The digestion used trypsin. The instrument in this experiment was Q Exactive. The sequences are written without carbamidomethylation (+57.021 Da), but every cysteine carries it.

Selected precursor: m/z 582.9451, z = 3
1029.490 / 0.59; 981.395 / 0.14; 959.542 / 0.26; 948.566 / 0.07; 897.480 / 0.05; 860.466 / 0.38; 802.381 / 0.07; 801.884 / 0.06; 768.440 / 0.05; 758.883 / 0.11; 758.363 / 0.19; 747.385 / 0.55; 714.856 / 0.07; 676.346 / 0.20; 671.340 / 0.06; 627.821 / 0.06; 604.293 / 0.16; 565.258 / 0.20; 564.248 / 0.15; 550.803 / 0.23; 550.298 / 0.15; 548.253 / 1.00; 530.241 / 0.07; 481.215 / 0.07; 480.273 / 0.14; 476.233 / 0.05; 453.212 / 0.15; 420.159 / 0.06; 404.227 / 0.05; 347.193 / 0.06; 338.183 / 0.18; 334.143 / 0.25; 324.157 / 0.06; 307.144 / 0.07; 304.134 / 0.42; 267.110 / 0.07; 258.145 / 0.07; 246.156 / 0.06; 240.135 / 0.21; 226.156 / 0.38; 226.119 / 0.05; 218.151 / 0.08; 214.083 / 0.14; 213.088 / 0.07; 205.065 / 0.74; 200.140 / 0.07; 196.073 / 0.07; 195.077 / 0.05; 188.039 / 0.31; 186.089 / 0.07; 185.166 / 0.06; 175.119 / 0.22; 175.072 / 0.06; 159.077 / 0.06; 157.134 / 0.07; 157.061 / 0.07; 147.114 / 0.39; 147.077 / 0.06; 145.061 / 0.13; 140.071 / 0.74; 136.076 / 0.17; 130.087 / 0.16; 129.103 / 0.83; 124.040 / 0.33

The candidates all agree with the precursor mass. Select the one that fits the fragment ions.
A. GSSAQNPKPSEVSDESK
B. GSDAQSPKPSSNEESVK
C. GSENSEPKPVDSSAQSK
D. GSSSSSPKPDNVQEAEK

Final answer: D, GSSSSSPKPDNVQEAEK.

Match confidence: 99%
Marked peaks: [(129.10, "y1-H2O"), (130.09, "y1-NH3"), (145.06, "b2"), (147.11, "y1"), (214.08, "b3-H2O"), (258.15, "y2-H2O"), (347.19, "y3"), (476.23, "y4"), (604.29, "y5"), (627.82, "y11^2+"), (671.34, "y12^2+"), (714.86, "y13^2+"), (758.36, "y14^2+"), (801.88, "y15^2+"), (802.38, "y15^2+ iso1"), (1029.49, "y9")]